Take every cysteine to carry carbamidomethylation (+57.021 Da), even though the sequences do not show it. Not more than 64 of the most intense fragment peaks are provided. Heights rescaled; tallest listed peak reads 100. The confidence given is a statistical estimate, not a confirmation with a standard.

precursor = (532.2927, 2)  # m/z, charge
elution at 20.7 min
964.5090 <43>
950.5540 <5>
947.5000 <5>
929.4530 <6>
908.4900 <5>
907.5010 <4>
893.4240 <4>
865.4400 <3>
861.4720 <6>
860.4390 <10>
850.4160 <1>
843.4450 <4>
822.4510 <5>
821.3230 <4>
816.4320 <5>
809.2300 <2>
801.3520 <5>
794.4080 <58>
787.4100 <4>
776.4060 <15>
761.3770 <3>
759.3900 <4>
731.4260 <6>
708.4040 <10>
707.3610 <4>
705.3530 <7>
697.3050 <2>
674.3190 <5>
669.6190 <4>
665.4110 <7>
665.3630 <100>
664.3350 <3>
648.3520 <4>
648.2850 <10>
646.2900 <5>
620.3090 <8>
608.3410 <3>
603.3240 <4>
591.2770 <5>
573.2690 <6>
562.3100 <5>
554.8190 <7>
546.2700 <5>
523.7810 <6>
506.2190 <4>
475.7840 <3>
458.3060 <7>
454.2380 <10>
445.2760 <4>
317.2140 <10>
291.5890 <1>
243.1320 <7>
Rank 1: VGLEGYQIGK, 0.99
Chemical formula: C48H78N12O15
Monoisotopic mass: 1062.5710 Da
Precursor mass error: -0.1 ppm
Peaks accounted for:
317.2140 y3
445.2760 y4
608.3410 y5
665.3630 y6
794.4080 y7
907.5010 y8
964.5090 y9
860.4390 b8
776.4060 y7-H2O
947.5000 y9-NH3
523.7810 precursor-NH3 2+
243.1320 LE internal

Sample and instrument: Sample species: Nicotiana benthamiana. Conditions of this sample: material: leaf; treatment: TurboID-EYFP-p14 (bait); extract: streptavidin enrichment of biotinylated proteins; dose: 200 µM biotin; time: 40 h post-infiltration plus 6 h biotin; method: timsTOF Pro 2, DDA. Enzyme: trypsin.